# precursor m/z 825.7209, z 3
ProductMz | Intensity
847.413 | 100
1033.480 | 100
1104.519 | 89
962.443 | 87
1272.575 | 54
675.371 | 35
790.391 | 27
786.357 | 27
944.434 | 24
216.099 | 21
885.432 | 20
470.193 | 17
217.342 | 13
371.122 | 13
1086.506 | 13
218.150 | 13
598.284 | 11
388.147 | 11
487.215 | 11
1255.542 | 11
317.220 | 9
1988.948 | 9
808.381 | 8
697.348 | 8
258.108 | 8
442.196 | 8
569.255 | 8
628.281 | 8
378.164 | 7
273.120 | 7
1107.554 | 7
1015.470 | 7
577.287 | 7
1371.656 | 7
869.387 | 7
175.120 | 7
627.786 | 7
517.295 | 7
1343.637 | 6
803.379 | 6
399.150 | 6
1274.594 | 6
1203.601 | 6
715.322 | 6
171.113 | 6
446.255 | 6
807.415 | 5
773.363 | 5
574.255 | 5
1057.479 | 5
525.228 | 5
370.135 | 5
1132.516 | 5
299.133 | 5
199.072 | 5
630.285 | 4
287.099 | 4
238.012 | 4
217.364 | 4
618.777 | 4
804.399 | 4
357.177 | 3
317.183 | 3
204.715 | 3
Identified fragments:
y2: 218.15
y3: 317.22
y4: 446.26
y5: 517.30
y7: 675.37
y8: 790.39
y9: 847.41
y10: 962.44
y11: 1033.48
y12: 1104.52
y13: 1203.60
y21: 1988.95
b2: 216.10
b3: 273.12
b4: 388.15
b5: 487.22
b6: 574.26
b8: 803.38
b10: 1015.47
b13: 1272.58
b14: 1371.66
y8-NH3: 773.36
y10-H2O: 944.43
y12-H2O: 1086.51
b2-NH3: 199.07
b4-H2O: 370.14
b4-NH3: 371.12
b5-NH3: 470.19
b8-NH3: 786.36
b13-NH3: 1255.54
b13-H2O 2+: 627.79
b13-NH3 2+: 628.28
AV internal: 171.11
GEA internal: 258.11
NGD internal: 287.10
STK internal: 317.18
GEAV internal: 357.18
PDGE internal: 399.15
PDGEAV internal: 569.26
Possible peptides:
  TNGDVSTKPDGEAVAADGN[Deamidated]GTAEVAK | firm
Mods: deamidation on N19
Intensity explained: 82%
Cleavages seen: 18 of 25
Source protein: MARCKS-related protein 1-A (marcksl1a, Q6PD99)
Position in protein: 31-56
Precursor neutral mass: 2474.141 Da

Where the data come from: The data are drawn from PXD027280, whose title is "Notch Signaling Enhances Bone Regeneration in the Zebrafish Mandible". Species of origin: Danio rerio. Sample conditions: material: regenerating mandible tissue. For digestion, trypsin was used. Mass spectrometer used: Q Exactive HF. The peak lists were processed by MaxQuant, which moves fragments of known charge to their 1+ m/z.